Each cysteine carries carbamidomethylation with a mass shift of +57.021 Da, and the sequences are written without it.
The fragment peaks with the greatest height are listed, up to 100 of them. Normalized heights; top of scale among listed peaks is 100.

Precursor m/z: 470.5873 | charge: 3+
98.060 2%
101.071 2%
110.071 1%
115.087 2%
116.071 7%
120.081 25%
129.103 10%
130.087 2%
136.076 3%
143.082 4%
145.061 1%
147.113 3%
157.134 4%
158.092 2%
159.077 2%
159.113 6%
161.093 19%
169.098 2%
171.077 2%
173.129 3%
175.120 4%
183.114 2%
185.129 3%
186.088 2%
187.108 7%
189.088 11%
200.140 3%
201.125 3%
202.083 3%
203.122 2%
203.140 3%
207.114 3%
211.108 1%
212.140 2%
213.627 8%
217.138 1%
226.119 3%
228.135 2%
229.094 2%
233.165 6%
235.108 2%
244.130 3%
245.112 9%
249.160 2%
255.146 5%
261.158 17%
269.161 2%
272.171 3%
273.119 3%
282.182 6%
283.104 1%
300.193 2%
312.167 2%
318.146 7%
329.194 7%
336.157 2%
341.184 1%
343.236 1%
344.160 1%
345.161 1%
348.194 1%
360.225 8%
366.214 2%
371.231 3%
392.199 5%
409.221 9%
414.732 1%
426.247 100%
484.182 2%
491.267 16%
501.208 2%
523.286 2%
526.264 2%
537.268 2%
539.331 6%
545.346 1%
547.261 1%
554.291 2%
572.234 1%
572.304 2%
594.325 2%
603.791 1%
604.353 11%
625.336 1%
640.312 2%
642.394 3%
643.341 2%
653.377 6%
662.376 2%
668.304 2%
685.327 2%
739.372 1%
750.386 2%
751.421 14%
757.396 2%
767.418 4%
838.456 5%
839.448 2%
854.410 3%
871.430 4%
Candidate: VSLASNANNLPGPR
ID confidence: 99%
Modified residues: none
Precursor error: -1.6 ppm
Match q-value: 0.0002
Neutral mass: 1408.740 Da
Order not fixed by the main ion series: V1-S2, S5-N6
Interpreted peaks:
157.134	int(LA-CO)
158.092	y1-NH3
159.077	int(AS)
159.113	a2
169.098	b2-H2O
173.129	int(SL-CO)
175.120	y1
183.114	int(SL-H2O)
185.129	int(LA)
186.088	int(NA)
187.108	b2
200.140	int(NL-CO)
201.125	int(SL)
202.083	int(SN)
213.627	y4++
228.135	int(NL)
229.094	int(NN)
255.146	y2-NH3
272.171	y2
273.119	int(ASN)
282.182	b3-H2O
300.193	b3
312.167	y3-NH3
329.194	y3
343.236	a4
344.160	int(ASNA)
371.231	b4
409.221	y4-NH3
426.247	y4
539.331	y5
554.291	b6-H2O
572.304	b6
625.336	b7-H2O
643.341	b7
653.377	y6
739.372	b8-H2O
750.386	y7-NH3
767.418	y7
838.456	y8
854.410	b9-NH3
871.430	b9

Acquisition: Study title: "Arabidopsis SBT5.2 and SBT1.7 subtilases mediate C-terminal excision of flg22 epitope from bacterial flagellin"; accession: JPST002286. Recorded for this sample: organism: Arabidopsis thaliana; strain: Columbia; material: submerged culture medium; genotype: wild type; medium: B5 liquid medium with 1% sucrose; extract: Lys-C/trypsin digest. Peptides were generated by digestion with trypsin. MS/MS on Q Exactive, fragmentation by HCD.